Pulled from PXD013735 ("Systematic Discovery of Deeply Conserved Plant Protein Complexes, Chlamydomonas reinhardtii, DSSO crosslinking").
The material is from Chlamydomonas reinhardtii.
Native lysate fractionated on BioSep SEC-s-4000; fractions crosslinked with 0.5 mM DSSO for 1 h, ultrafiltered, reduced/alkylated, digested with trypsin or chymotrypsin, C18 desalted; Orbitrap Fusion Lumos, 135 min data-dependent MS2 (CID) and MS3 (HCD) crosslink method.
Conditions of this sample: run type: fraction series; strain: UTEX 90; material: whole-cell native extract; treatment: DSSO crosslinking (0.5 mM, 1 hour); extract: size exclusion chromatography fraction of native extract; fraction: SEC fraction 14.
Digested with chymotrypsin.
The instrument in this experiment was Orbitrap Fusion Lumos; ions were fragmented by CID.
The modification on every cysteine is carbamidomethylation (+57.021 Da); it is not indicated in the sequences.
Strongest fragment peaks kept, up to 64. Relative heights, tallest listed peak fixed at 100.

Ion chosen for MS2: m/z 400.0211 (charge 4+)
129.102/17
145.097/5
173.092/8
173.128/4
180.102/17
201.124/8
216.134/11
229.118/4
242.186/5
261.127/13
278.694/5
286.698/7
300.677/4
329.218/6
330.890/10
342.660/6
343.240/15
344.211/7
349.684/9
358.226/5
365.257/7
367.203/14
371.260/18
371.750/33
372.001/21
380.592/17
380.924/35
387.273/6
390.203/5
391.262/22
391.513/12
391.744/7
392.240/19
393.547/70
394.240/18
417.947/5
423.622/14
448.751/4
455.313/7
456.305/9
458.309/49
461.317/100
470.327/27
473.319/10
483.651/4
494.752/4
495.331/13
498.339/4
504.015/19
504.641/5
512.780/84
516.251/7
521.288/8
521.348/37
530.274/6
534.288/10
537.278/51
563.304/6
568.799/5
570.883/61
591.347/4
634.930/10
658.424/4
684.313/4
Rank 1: SKIKVVRKSIARVL
Match probability: 0.99
Formula: C72H137N23O17
Explained intensity: 39%
Backbone bonds with an ion: 9 of 13
From protein: Uncharacterized protein (CHLRE_14g617900v5, A8HNX3)
Species: Chlamydomonas reinhardtii
Observed mass: 1596.055 Da
Stretches of unproven order: V6-K8, S9-I10, V13-L14
Identified fragments:
129.102/17 "?"
145.097/5 "?"
173.092/8 "?"
173.128/4 "?"
180.102/17 "?"
201.124/8 "?"
216.134/11 "b2"
229.118/4 "?"
242.186/5 "?"
261.127/13 "?"
278.694/5 "b5++"
286.698/7 "?"
300.677/4 "?"
329.218/6 "b3"
330.890/10 "?"
342.660/6 "?"
343.240/15 "?"
344.211/7 "?"
349.684/9 "?"
358.226/5 "?"
365.257/7 "?"
367.203/14 "?"
371.260/18 "?"
371.750/33 "?"
372.001/21 "?"
380.592/17 "b10+++"
380.924/35 "y10+++"
387.273/6 "y3"
390.203/5 "?"
391.262/22 "?"
391.513/12 "?"
391.744/7 "?"
392.240/19 "?"
393.547/70 "?"
394.240/18 "?"
417.947/5 "?"
423.622/14 "y11+++"
448.751/4 "?"
455.313/7 "?"
456.305/9 "b12+++"
458.309/49 "y4"
461.317/100 "y12+++"
470.327/27 "b8++"
473.319/10 "?"
483.651/4 "?"
494.752/4 "?"
495.331/13 "?"
498.339/4 "?"
504.015/19 "y13+++"
504.641/5 "?"
512.780/84 "?"
516.251/7 "?"
521.288/8 "?"
521.348/37 "y9++"
530.274/6 "?"
534.288/10 "?"
537.278/51 "?"
563.304/6 "?"
568.799/5 "?"
570.883/61 "y10++"
591.347/4 "?"
634.930/10 "y11++"
658.424/4 "y6"
684.313/4 "?"